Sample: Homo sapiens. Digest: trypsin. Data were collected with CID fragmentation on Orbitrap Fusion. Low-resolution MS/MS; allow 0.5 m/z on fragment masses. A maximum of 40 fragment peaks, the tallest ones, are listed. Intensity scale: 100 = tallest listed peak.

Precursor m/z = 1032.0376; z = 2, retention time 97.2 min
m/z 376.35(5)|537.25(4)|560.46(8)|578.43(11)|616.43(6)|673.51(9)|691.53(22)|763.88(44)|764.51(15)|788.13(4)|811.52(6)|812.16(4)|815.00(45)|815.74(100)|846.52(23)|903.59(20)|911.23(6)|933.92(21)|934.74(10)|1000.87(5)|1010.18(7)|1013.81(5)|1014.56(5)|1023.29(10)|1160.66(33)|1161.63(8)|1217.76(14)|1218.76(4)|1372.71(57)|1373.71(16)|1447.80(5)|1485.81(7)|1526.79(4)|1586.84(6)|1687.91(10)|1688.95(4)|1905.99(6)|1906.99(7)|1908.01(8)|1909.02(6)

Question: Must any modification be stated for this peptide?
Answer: The answer is yes: a TMTpro tag on the N-terminus.

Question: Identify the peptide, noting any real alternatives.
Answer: [TMTpro]-ATTLPDAQDTEALQER
Confidence: 0.99

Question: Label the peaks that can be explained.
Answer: b1+ (376.35); b3-H2O+ (560.46); b3+ (578.43); y5+ (616.43); b4-H2O+ (673.51); b4+ (691.53); y7+ (846.52); b6+ (903.59); p-H2O++ (1023.29); y10+ (1160.66); y10+ M+1 (1161.63); b9+ (1217.76); b9+ M+1 (1218.76); y12+ (1372.71); y12+ M+1 (1373.71); b11+ (1447.80); y13+ (1485.81); y14+ (1586.84); y15+ (1687.91); y15+ M+1 (1688.95)

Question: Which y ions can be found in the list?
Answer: y5, y7, y10, y12, y13, y14 and y15.